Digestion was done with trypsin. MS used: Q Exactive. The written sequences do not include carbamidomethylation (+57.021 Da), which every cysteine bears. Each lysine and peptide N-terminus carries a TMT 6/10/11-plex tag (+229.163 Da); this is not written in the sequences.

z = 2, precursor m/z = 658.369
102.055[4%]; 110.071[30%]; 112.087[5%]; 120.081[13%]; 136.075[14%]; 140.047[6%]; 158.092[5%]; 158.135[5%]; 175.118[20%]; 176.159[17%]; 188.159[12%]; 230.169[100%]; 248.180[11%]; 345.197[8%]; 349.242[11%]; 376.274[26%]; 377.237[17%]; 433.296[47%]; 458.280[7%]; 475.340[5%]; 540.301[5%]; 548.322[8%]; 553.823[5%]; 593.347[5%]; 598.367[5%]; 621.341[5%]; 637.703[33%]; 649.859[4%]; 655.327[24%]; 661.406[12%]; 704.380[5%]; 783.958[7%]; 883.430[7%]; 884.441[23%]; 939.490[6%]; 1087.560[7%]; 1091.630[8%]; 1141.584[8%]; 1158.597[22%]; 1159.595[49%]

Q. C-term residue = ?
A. K = lysine.

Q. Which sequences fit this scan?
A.
  FYDIDGK | confident, 99%

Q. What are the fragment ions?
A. 120.081 -> immonium F, 136.075 -> immonium Y, 230.169 -> intact tag, 349.242 -> a1, 376.274 -> y1, 377.237 -> b1, 433.296 -> y2, 540.301 -> b2, 548.322 -> y3, 649.859 -> p-NH3++, 655.327 -> b3, 661.406 -> y4, 883.430 -> b5, 939.490 -> y6

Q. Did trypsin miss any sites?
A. No missed cleavages.

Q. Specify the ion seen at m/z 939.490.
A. Assignment for m/z 939.490: y6, i.e. the last 6 residues (YDIDGK), charge 1+.